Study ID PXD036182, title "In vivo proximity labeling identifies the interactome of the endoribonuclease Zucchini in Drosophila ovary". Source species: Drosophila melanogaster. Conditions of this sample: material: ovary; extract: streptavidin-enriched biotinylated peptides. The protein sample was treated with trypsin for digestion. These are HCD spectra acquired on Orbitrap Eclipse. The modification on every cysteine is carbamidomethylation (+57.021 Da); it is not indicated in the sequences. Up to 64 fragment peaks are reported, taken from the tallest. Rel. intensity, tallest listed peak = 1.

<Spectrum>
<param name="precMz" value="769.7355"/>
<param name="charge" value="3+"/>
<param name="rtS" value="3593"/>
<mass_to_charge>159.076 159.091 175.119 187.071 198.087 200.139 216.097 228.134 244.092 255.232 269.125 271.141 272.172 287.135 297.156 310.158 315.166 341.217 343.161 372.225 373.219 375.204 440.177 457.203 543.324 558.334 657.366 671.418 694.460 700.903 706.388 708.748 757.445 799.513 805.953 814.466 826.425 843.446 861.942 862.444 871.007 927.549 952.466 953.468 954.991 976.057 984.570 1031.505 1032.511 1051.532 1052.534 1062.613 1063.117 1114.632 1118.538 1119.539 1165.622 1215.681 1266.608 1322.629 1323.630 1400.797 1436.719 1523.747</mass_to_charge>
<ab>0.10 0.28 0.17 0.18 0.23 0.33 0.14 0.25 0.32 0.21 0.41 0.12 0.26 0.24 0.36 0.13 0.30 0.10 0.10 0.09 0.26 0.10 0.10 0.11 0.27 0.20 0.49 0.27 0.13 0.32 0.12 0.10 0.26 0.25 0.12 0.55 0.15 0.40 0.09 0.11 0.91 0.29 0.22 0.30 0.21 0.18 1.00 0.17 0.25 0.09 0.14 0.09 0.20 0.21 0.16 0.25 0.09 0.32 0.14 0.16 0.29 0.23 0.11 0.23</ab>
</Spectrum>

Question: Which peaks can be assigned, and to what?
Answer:
| m/z | ion |
|---|---|
| 269.13 | b4-18 |
| 843.45 | y7 |
| 159.09 | Imm-W |
| 543.32 | y5 |
| 373.22 | y3 |
| 272.17 | y2 |
| 287.14 | b4 |
| 198.09 | b3-18 |
| 1031.51 | y9 |
| 175.12 | y1 |
| 1118.54 | y10 |
| 1322.63 | y12 |
| 826.43 | y7-17 |
| 216.10 | b3 |

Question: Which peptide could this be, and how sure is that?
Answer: GASAISVAKSLGFSGMWNGLTPR
Confidence: 0.99
Competing matches: none close